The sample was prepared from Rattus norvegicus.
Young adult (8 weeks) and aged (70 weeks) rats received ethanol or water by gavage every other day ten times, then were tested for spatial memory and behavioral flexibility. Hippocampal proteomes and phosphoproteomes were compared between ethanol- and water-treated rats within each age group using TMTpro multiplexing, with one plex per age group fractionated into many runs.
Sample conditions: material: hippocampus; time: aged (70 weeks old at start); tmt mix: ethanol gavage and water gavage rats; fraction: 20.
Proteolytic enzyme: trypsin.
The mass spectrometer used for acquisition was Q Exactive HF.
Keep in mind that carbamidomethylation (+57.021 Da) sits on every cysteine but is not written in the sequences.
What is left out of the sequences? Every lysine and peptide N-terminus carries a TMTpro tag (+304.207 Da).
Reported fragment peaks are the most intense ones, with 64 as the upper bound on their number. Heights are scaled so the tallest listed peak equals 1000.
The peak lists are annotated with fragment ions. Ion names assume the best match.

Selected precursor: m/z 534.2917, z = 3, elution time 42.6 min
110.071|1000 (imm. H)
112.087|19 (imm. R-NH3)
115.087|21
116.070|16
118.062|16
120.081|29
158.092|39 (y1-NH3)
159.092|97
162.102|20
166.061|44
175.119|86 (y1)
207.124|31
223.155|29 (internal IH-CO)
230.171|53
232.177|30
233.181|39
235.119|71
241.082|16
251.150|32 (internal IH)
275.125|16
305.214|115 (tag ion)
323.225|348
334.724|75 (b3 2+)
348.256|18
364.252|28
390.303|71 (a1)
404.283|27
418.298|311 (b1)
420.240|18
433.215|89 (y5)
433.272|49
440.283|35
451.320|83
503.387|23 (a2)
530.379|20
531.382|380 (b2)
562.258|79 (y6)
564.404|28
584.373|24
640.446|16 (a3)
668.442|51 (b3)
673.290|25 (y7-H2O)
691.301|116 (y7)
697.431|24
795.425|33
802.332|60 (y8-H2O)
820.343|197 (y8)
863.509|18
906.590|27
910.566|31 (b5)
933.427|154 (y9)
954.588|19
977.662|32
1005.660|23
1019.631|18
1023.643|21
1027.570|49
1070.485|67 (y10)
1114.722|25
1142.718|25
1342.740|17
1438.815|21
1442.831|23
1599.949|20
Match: IIHLEEEGGSGR
Reliability: 99%
Elemental formula: C62[13C]7H114N18[15N]2O23; Calculated mass: 1599.8541 Da; Share of listed intensity explained: 66%; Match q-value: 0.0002; Protein match: Diacylglycerol lipase-beta (Daglb, P0C1S9); Protein positions: 594-605